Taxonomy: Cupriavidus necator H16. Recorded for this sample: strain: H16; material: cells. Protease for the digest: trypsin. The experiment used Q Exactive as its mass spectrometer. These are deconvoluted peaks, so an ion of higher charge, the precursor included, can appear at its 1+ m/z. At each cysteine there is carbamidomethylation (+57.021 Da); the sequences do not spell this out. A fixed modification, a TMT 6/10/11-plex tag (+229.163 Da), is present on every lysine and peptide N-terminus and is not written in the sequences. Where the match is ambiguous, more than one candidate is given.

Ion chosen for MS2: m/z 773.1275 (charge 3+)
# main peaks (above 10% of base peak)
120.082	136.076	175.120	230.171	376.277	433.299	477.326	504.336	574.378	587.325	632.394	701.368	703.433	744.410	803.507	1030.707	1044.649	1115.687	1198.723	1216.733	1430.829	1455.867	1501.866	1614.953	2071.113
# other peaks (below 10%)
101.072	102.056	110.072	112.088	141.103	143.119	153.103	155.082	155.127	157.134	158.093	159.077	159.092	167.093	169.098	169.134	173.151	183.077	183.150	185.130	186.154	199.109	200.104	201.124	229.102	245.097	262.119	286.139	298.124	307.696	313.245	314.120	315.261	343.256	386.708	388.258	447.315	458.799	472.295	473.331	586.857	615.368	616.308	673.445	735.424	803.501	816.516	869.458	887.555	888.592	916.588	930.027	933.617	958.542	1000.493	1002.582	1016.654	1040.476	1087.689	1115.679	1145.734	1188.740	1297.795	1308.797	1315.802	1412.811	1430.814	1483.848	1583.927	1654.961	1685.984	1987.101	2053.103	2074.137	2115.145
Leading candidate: KSELQATVDALAQAGK
Confidence in the match: secure
Modified residues: only the fixed ones
Mass error: -0.6 ppm
Intensity explained: 57%
Cleavages seen: 13 of 15
Measured neutral mass: 2316.361 Da
Fragment annotation: 376.28 (y1) | 433.30 (y2) | 504.34 (y3) | 632.39 (y4) | 703.43 (y5) | 816.52 (y6) | 887.56 (y7) | 1002.58 (y8) | 803.50 (b3) | 916.59 (b4) | 458.80 (b4^2) | 1044.65 (b5) | 1115.68 (b6) | 1216.73 (b7) | 1315.80 (b8) | 1430.83 (b9) | 1501.87 (b10) | 1614.95 (b11) | 1685.98 (b12) | 615.37 (y4-NH3) | 1198.72 (b7-H2O) | 1297.80 (b8-H2O) | 1412.81 (b9-H2O) | 1483.85 (b10-H2O) | 888.59 (a4) | 1016.65 (a5) | 1087.69 (a6) | 1188.74 (a7) | 157.13 (internal AL-CO) | 185.13 (internal AL) | 200.10 (internal QA) | 201.12 (internal TV) | 286.14 (internal VDA) | 101.07 (Q immonium) | 102.06 (E immonium) | 230.17 (intact tag)